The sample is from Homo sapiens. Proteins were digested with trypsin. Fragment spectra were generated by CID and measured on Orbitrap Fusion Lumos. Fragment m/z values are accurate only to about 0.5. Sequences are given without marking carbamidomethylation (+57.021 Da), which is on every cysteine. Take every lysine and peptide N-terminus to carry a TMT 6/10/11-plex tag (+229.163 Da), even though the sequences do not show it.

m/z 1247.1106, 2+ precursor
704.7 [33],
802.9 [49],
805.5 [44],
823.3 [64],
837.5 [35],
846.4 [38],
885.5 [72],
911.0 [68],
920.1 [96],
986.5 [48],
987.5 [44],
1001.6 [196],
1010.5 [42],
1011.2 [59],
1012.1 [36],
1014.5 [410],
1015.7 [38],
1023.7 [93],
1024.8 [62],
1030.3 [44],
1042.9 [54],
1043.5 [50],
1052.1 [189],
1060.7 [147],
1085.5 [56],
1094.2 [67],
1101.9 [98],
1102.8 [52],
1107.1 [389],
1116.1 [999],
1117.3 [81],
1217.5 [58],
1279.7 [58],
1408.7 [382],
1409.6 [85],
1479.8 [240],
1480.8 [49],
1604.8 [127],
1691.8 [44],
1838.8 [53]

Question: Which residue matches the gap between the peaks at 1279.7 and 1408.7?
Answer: Taking the difference yields 129.0, in agreement with glutamate (E), residue mass 129.0.

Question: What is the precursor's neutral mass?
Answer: First m/z − 1.00728, then × 2: 2492.207 Da.

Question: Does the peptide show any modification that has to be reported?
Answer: No reportable modification.

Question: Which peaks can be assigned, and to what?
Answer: {"y9": 1085.5, "y13": 1479.8, "b6": 885.5, "b7 +E": 1014.5, "b10 +PPA": 1279.7, "b11 +E": 1408.7, "b13 +PV": 1604.8, "b13(2+)": 802.9, "b14 +S": 1691.8, "b14(2+)": 846.4, "b15 +F": 1838.8, "b15(2+)": 920.1, "b16(2+) +Y": 1001.6, "b17(2+) +T": 1052.1, "b18(2+) +Q": 1116.1, "b18-H2O(2+)": 1107.1, "a7": 986.5, "b11 13C": 1409.6, "y13 13C": 1480.8}

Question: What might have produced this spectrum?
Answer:
  ERPGSEEPPAEPVSFYTQPF 99%

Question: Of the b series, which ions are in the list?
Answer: b6, b7, b10, b11, b13, b14, b15, b16, b17 and b18.

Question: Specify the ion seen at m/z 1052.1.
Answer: m/z 1052.1, ion b17(2+), the first 17 residues (ERPGSEEPPAEPVSFYT), charge 2+.